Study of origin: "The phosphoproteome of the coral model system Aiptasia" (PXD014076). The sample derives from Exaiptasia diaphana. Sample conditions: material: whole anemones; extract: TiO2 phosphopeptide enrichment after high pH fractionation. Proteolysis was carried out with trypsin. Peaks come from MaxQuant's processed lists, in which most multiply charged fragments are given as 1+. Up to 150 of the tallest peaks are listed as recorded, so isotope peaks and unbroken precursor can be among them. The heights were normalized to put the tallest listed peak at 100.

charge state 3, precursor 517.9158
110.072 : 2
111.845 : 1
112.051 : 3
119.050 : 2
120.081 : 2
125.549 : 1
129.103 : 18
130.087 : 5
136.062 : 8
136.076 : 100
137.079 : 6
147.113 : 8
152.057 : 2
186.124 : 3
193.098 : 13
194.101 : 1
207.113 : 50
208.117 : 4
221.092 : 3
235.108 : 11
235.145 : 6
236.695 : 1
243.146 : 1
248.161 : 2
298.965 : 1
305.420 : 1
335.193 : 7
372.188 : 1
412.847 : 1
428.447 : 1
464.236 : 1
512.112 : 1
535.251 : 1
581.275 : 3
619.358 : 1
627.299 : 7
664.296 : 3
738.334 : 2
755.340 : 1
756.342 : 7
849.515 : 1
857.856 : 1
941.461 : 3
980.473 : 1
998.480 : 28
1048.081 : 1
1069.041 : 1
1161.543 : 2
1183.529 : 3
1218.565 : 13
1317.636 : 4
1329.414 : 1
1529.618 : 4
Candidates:
1. AYVGYGGKEYESTK - firm
Mods: none | Molecular formula: C70H102N16O24 | Intensity explained: 86% | Cleavages seen: 11 of 13 | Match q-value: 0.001 | Protein match: Uncharacterized protein (A0A913Y0X3) | Observed mass: 1550.726 Da | Order taken from the database: A1-Y2, G7-K8
What each peak is: imm Y 136.076; a2 207.113; y9 998.480; y1-H2O 129.103; y11 1218.565; int. GY-CO 193.098; b2 235.108; y1 147.113; y5 627.299; y6 756.342; y3 335.193; imm Y iso1 137.079; y1-NH3 130.087; a2 iso1 208.117; y12 1317.636; y10++ 581.275; int. GY 221.092; y8 941.461; int. GK 186.124; y6-H2O 738.334; y2 248.161; y10 1161.543; int. GGK 243.146; int. GGKE 372.188; int. GY-CO iso1 194.101; y4 464.236; y9-H2O 980.473